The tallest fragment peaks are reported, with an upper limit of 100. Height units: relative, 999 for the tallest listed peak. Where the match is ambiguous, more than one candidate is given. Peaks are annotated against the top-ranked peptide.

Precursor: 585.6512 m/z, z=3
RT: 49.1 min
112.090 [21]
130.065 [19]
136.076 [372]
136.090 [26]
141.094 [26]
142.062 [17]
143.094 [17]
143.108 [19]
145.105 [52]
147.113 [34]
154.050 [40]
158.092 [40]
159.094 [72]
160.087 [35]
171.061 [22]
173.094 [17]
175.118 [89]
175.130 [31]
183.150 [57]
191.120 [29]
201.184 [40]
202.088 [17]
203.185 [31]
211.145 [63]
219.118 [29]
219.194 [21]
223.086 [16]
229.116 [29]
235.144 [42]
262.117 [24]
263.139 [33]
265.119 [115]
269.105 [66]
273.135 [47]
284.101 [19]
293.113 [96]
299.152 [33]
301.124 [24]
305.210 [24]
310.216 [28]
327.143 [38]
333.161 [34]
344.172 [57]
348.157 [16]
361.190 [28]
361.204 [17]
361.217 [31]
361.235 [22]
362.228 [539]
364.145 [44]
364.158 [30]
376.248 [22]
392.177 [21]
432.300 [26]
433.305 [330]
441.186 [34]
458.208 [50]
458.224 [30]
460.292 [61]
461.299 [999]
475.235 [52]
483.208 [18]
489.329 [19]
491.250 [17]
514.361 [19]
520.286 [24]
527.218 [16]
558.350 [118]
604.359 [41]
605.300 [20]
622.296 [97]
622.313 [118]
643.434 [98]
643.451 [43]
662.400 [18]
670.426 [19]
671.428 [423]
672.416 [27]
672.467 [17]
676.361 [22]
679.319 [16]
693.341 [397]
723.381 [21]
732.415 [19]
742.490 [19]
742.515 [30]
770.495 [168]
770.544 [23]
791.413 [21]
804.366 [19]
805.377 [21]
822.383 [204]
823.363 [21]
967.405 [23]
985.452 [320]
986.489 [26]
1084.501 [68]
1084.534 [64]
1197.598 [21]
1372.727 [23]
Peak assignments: 136.076 = imm(Y) | 158.092 = y1-NH3 | 159.094 = imm(W) | 175.118 = y1 | 211.145 = internal PL | 235.144 = internal VY-CO | 262.117 = internal FN | 263.139 = internal VY | 293.113 = internal YE | 305.210 = whole tag | 344.172 = y2-NH3 | 361.204 = y2 | 362.228 = b1 | 364.145 = internal YEA | 392.177 = internal VYE | 433.305 = a2 | 458.208 = y3-NH3 | 461.299 = b2 | 475.235 = y3 | 558.350 = b3 | 622.313 = y4 | 671.428 = b4 | 693.341 = y5 | 770.495 = b5 | 804.366 = y6-H2O | 805.377 = y6-NH3 | 822.383 = y6 | 985.452 = y7 | 1084.534 = y8 | 1197.598 = y9
Leading candidate: [+304.2054]-GVPLVYEAFNWR
Match confidence: secure
Mods: an iTRAQ 8-plex tag on the N-terminus
Molecular formula: C77[13C]7H123N20[15N]O20
Error: -8.0 ppm
Backbone bonds with an ion: 11 of 11
Protein match: Phosphoenolpyruvate carboxykinase [GTP], mitochondrial (Pck2, Q8BH04)
Species: Mus musculus
Precursor neutral mass: 1753.932 Da
Stretches of unproven order: none

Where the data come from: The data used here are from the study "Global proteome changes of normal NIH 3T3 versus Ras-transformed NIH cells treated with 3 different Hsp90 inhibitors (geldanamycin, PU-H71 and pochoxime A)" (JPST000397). Biological source: Mus musculus. Sample details: material: cultured fibroblast cells; time: 24 h treatment; medium: DMEM with 10% fetal bovine serum; mixed in run: normal NIH-3T3 and Ras-transformed NIH-3T3 cells treated with vehicle (DMSO), geldanamycin, PU-H71 or pochoxime A. Digestion protease: trypsin. These spectra were measured on TripleTOF 5600.